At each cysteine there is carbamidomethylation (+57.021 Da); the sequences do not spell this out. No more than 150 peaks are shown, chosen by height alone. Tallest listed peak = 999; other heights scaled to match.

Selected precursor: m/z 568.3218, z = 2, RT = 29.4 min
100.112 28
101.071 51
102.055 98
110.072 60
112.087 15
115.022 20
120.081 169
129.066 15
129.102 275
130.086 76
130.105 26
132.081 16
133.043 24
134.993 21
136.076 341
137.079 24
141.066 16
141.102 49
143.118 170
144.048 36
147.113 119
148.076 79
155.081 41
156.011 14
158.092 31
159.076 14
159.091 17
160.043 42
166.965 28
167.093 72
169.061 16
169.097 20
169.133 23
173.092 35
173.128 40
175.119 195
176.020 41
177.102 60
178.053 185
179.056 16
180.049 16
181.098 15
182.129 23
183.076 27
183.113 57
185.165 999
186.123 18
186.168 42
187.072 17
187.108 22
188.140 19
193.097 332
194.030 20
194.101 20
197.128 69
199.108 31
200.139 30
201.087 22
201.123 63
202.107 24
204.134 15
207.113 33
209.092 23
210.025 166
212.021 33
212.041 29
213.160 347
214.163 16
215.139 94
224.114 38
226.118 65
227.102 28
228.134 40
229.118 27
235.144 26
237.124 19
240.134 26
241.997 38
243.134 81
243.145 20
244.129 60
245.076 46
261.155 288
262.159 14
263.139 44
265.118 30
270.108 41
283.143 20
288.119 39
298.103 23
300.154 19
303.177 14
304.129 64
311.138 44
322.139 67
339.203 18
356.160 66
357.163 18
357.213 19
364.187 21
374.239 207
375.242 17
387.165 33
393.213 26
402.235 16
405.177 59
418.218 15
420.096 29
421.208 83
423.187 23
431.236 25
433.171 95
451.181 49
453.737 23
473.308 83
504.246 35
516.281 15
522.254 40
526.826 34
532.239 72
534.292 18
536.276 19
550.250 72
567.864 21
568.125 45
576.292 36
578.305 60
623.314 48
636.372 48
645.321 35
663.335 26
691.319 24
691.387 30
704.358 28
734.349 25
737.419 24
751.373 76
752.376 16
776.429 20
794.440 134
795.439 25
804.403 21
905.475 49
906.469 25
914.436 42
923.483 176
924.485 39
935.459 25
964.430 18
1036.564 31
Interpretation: VLEGTYVINK
Confidence: very strong
Modifications: none
Molecular formula: C52H86N12O16
Calculated mass: 1134.6285 Da
Order not shown by the fragments: none
Identified fragments: imm(E) = 102.055, y1-H2O = 129.102, y1-NH3 = 130.086, y1-H2O isotope = 130.105, imm(Y) = 136.076, imm(Y) isotope = 137.079, y1 = 147.113, a2 = 185.165, a2 isotope = 186.168, b2 = 213.160, b2 isotope = 214.163, y2-H2O = 243.145, y2-NH3 = 244.129, y2 = 261.155, y2 isotope = 262.159, int. EGT-H2O = 270.108, int. EGT = 288.119, int. LEG = 300.154, int. GTY-H2O = 304.129, int. GTY = 322.139, y3-NH3 = 357.213, int. TYV = 364.187, y3 = 374.239, y3 isotope = 375.242, int. GTYV = 421.208, int. EGTY = 451.181, y4 = 473.308, y5 = 636.372, b6-H2O = 645.321, b6 = 663.335, y6 = 737.419, y7-H2O = 776.429, y7 = 794.440, y7 isotope = 795.439, y8-H2O = 905.475, y8 = 923.483, y8 isotope = 924.485, y9 = 1036.564

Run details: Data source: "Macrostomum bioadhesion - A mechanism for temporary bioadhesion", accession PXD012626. Material from Macrostomum lignano was analysed. Footprint, tail tissue or PNA pull-down proteins reduced (DTT), alkylated (iodoacetamide), digested with trypsin, chymotrypsin, V8, LysC or LysN, ZipTip C18 cleanup; nano-HPLC C18 column coupled to Q Exactive. Sample details: strain: DV1; material: adhesive footprints. enzyme=trypsin. The instrument was Q Exactive, and the fragmentation method was HCD.